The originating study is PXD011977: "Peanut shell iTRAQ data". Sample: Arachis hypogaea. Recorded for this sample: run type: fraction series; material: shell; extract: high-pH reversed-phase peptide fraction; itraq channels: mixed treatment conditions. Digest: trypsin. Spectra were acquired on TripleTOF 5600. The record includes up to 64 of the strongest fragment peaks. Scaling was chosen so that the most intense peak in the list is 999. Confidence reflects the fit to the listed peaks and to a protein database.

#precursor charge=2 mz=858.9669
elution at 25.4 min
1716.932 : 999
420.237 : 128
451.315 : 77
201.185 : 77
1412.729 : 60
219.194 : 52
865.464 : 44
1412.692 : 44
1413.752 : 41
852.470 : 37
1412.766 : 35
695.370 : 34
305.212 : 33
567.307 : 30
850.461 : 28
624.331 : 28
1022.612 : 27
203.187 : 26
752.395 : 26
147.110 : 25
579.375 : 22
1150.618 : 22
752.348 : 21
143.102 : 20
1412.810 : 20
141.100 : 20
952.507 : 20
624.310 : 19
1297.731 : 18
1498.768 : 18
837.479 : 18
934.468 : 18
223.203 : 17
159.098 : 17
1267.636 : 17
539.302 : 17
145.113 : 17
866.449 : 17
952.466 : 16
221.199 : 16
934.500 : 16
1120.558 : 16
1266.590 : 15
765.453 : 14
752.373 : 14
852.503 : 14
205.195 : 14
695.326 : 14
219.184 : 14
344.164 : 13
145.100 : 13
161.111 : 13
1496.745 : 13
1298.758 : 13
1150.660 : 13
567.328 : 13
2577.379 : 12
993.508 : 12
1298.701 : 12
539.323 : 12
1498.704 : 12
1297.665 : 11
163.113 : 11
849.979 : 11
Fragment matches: y1 +K(itraq8) 451.315, y2 +Q 579.375, y3 +W 765.453, y4 +S 852.503, y6 +GL 1022.612, y8 +GA 1150.660, y9 +F 1297.731, b1 +(itraq8)-D 420.237, b2 +F 567.307, b3 +G 624.331, b4 +A 695.370, b5 +G 752.395, b6 +L 865.464, b7 +S 952.507, b7-H2O 934.500, b8-H2O 1120.558, a2 539.323, a6 837.479, precursor-H2O++ 849.979, precursor-NH3++ 850.461, whole tag 305.212
Rank 1: (itraq8)-DFGAGLSWQK(itraq8)
ID confidence: near certain
Elemental formula: C65[13C]14H121N19[15N]2O21
Error: -15.4 ppm
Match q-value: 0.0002
Source protein: NAD(P)-binding domain-containing protein (Ahy_B03g068348, A0A445A9P7)
Position in protein: 428-437
Precursor neutral mass: 1715.919 Da
Order taken from the database: none